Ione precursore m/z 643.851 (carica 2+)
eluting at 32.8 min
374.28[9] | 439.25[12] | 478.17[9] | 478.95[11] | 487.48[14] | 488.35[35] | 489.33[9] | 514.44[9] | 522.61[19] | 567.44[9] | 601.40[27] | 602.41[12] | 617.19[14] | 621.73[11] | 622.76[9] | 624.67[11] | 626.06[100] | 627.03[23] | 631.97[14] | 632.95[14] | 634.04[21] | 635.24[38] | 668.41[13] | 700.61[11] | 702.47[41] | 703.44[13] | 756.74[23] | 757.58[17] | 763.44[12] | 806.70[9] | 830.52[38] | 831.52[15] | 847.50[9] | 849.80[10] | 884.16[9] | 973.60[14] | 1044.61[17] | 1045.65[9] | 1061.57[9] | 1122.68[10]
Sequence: ELAE(+14.02)QTLNNIK
Match probability: 90%
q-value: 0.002 | Protein match: ATP-dependent RNA helicase DDX1 (DDX1, Q92499) | Taxon: Homo sapiens
Fragment assignments: y3 +NIK (374.28), y4 +N (488.35), y5 +L (601.40), y6 +T (702.47), y7 +Q (830.52), y8 +E(+14.02) (973.60), y8 2+ (487.48), y9 +A (1044.61), b4-H2O (439.25), b6-H2O (668.41), b10-H2O (1122.68), precursor-H2O 2+ (635.24), y4 iso1 (489.33), y5 iso1 (602.41), y6 iso1 (703.44), y7 iso1 (831.52), y9 iso1 (1045.65)

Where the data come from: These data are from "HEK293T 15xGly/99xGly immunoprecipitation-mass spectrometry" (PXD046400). This one is from Homo sapiens. Conditions of this sample: strain: HEK293T; material: cells; extract: anti-HA immunoprecipitate. Protease for the digest: trypsin. How were the spectra acquired? On LTQ Orbitrap Elite, using CID. MS2 resolution: low (0.5 m/z tolerance).